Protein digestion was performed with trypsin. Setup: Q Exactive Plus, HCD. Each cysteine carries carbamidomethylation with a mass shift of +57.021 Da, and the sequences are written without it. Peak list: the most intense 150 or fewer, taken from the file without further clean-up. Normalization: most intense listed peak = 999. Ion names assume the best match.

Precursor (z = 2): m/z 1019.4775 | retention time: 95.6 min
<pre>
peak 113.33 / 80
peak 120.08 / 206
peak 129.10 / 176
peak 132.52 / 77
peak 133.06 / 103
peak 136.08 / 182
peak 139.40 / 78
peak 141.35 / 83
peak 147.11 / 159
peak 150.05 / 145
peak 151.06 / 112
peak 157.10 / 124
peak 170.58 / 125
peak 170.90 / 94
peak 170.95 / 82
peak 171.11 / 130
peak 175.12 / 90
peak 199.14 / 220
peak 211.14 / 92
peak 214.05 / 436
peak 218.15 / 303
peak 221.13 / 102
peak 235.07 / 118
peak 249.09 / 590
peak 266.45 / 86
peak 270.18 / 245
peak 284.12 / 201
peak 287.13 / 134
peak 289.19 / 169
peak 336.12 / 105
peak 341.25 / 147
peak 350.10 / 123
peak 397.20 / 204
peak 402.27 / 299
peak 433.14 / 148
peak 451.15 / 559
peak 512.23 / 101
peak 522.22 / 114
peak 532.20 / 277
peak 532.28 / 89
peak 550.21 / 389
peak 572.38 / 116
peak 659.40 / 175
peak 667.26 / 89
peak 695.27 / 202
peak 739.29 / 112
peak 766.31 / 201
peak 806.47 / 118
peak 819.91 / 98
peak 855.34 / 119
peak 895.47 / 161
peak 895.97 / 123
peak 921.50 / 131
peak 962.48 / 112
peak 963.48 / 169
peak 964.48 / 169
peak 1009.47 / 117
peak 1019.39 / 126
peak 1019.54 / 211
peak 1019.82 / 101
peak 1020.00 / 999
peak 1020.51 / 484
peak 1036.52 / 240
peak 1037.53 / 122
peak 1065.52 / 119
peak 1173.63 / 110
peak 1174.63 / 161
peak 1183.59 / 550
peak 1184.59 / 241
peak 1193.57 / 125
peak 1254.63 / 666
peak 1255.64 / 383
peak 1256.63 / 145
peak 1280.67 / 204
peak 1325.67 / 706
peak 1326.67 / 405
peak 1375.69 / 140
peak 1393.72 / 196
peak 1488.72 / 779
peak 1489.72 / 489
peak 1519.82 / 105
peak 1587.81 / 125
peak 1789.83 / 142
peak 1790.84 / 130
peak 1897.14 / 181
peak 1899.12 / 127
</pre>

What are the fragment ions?
F immonium (120.08); y(1)-H2O (129.10); Y immonium (136.08); y(1) (147.11); internal-GI (171.11); y(2) (218.15); internal-M[Oxidation]S (235.07); b(2) (249.09); y(3) (289.19); b(3) (336.12); internal-M[Oxidation]SD (350.10); y(4) (402.27); b(4)-H2O (433.14); b(4) (451.15); a(5) (522.22); b(5)-H2O (532.20); b(5) (550.21); y(6) (572.38); y(7) (659.40); b(6)-H2O (695.27); b(7)-H2O (766.31); y(8) (806.47); b(8) (855.34); y(9) (921.50); y(10) (1036.52); y(10) 13C (1037.53); y(11) (1183.59); y(11) 13C (1184.59); y(12) (1254.63); y(12) 13C (1255.64); y(12) 13C2 (1256.63); y(13) (1325.67); y(13) 13C (1326.67); y(14) (1488.72); y(14) 13C (1489.72); y(15) (1587.81); y(17) (1789.83); y(17) 13C (1790.84)

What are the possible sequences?
1. TM[Oxidation]SDVYAAFDDFSGILAAK (very high)

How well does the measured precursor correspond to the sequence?
Theoretical m/z 1019.4773; mass error +0.2 ppm.